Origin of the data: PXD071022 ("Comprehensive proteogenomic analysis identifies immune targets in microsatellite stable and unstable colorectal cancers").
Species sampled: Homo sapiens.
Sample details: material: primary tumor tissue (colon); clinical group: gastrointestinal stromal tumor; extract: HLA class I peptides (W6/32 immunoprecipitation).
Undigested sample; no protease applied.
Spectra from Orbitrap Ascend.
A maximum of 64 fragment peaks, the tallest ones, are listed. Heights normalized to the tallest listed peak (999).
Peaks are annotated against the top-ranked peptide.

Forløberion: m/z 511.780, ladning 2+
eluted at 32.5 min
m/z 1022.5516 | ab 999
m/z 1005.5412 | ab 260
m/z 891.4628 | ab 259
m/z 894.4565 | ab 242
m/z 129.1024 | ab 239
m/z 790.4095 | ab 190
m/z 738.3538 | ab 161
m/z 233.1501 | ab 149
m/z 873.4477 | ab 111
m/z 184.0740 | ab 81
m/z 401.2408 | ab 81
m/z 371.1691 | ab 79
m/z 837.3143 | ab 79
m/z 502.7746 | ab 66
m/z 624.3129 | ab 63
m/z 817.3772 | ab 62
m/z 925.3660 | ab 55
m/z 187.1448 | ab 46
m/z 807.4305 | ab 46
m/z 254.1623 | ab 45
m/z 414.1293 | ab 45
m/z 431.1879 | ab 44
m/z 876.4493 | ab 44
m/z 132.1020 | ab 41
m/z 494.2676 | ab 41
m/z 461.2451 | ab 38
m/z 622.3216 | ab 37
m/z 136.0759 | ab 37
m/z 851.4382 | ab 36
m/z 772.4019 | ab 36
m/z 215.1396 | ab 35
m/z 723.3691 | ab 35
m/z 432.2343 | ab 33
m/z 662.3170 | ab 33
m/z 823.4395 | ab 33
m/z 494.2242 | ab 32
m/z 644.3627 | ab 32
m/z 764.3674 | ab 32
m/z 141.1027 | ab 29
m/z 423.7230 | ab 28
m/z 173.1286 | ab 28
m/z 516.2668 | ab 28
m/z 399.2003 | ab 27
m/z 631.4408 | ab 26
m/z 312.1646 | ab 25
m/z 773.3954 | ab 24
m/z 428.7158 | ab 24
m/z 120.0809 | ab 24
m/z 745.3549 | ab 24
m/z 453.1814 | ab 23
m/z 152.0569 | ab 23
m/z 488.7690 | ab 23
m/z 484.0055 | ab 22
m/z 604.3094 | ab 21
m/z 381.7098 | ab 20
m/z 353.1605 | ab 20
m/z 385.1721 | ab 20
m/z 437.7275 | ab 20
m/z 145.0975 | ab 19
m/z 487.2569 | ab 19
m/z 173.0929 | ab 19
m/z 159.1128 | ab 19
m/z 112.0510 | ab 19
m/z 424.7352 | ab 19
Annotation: 132.1020 (y1), 136.0759 (immonium Y), 215.1396 (y2-18), 233.1501 (y2), 385.1721 (internal DPAT), 401.2408 (y4), 494.2242 (internal SYKD), 502.7746 (precursor-18^2), 516.2668 (y5), 604.3094 (b5-18), 622.3216 (b5), 644.3627 (y6), 772.4019 (b7-18), 790.4095 (b7), 807.4305 (y7), 873.4477 (b8-18), 876.4493 (y8-18), 891.4628 (b8), 894.4565 (y8), 1022.5516 (precursor)
Match: KSYKDPATL - secure, 99%
Modified residues: none
Formula: C46H75N11O15
Matched intensity: 55%
Cleavages seen: 7 of 8
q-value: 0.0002
Organism: Homo sapiens
Precursor neutral mass: 1021.545 Da
Order not shown by the fragments: P6-A7